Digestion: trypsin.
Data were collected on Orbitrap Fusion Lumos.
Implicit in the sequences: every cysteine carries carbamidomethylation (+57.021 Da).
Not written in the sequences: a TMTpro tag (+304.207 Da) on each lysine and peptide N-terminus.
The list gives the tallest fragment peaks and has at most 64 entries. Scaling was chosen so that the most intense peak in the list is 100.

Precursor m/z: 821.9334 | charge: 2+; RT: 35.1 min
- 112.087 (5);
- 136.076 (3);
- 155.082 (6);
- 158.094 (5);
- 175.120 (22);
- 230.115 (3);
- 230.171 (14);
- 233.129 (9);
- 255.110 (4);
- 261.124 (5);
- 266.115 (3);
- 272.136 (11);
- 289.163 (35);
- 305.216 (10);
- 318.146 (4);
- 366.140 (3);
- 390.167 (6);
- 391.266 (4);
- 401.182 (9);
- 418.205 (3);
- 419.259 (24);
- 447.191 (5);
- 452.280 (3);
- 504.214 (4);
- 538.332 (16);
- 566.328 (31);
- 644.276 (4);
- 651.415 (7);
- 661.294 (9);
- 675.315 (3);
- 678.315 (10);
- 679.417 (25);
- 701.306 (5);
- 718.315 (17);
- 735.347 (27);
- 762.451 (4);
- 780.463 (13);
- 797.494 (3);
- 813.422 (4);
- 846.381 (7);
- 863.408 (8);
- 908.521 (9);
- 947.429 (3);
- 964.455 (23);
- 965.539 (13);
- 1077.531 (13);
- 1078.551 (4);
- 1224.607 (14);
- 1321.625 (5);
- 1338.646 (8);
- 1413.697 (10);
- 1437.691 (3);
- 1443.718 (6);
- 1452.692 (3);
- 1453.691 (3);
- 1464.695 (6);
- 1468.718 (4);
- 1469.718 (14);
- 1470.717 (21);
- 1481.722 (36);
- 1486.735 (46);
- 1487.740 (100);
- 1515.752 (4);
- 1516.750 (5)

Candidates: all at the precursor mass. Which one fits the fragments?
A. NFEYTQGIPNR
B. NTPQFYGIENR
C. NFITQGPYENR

NFITQGPYENR, listed as C. Per candidate, the matched b and y ions number 7 for A, 6 for B and 15 for C.

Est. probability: 0.99
Matched peaks: y1 175.120 | y2 289.163 | y3 418.205 | y5 678.315 | y6 735.347 | y7 863.408 | y8 964.455 | y9 1077.531 | y10 1224.607 | b1 419.259 | b2 566.328 | b3 679.417 | b4 780.463 | b5 908.521 | b6 965.539 | y1-NH3 158.094 | y2-NH3 272.136 | y3-NH3 401.182 | y5-NH3 661.294 | y6-NH3 718.315 | y7-NH3 846.381 | y8-NH3 947.429 | b4-H2O 762.451 | a1 391.266 | a2 538.332 | a3 651.415 | precursor-NH3^2+ 813.422 | int GP 155.082 | int TQ 230.115 | int PY-CO 233.129 | int PY 261.124 | int GPY 318.146 | int PYE 390.167 | int GPYE 447.191 | int PYEN 504.214 | R-NH3 immonium 112.087 | Y immonium 136.076 | tag ion 305.216